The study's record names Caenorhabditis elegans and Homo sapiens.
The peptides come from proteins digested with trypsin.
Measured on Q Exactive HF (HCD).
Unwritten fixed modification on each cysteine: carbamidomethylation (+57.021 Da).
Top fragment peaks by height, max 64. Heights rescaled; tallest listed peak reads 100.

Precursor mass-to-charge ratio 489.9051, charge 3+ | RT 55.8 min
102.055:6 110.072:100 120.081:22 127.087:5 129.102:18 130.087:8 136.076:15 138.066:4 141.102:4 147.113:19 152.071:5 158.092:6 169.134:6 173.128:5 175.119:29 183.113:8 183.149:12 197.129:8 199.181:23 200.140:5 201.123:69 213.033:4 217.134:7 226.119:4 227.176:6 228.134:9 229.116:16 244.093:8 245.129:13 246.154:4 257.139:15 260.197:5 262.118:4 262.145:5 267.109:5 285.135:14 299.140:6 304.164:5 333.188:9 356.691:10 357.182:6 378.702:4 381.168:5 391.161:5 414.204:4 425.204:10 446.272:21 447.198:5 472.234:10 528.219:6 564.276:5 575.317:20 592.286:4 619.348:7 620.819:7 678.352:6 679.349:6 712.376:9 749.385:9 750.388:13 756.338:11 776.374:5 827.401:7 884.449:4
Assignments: imm E at 102.055; imm H at 110.072; imm F at 120.081; y(1)-NH3+ at 158.092; internal LS-CO at 173.128; y(1)+ at 175.119; internal LS-H2O at 183.113; internal LS at 201.123; internal LD at 229.116; internal NE at 244.093; y(2)+ at 246.154; a(2)+ at 257.139; internal FN at 262.118; internal HE at 267.109; b(2)+ at 285.135; y(3)+ at 333.188; y(6)++ at 356.691; y(9)+++ at 357.182; b(3)-H2O+ at 381.168; internal FNE at 391.161; y(7)++ at 414.204; y(4)+ at 446.272; b(7)++ at 447.198; b(4)+ at 528.219; y(5)+ at 575.317; y(10)++ at 592.286; y(6)+ at 712.376; b(6)+ at 756.338; y(7)+ at 827.401
Sequence: HFNELDHELSAR
Confidence: 0.99
Elemental formula: C63H94N20O21; Explained intensity: 60%; Backbone bonds with an ion: 10 of 11; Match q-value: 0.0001; Residues the ladder does not order: H1-F2